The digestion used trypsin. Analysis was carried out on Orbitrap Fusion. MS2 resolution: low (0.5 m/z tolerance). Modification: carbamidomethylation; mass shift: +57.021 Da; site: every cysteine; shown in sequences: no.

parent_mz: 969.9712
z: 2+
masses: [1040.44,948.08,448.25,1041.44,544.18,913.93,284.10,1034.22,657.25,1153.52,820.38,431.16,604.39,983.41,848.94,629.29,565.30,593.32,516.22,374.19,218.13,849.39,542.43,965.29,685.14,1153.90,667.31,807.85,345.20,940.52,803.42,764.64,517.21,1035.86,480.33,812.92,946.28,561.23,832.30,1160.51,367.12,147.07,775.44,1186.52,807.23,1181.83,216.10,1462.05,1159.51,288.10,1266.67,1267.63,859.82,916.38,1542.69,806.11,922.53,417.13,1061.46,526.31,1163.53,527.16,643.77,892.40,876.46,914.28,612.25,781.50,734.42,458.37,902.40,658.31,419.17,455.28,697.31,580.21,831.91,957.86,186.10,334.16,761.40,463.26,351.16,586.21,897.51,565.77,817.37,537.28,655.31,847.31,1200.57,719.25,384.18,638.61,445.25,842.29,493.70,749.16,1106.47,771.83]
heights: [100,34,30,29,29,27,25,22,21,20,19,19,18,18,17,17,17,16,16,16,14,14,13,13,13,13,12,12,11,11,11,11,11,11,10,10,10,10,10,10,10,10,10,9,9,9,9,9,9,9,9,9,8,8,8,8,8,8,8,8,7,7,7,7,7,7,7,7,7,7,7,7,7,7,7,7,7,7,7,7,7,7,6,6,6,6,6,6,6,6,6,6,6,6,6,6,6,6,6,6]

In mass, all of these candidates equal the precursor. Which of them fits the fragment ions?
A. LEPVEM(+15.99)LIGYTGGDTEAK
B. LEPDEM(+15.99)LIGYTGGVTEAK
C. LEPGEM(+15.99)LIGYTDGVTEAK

Option: C; peptide: LEPGEM(+15.99)LIGYTDGVTEAK.

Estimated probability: 99%
Matched peaks:
1040.44 y10
448.25 y4
1041.44 y10 isotope
1153.52 y11
820.38 y8
431.16 y4-NH3
604.39 y6
983.41 y9
848.94 y16 2+
218.13 y2
803.42 y8-NH3
147.07 y1
1266.67 y12
1267.63 y12 isotope
1542.69 y14
526.31 b5
586.21 y6-H2O
655.31 b6-H2O
719.25 y7
771.83 y14 2+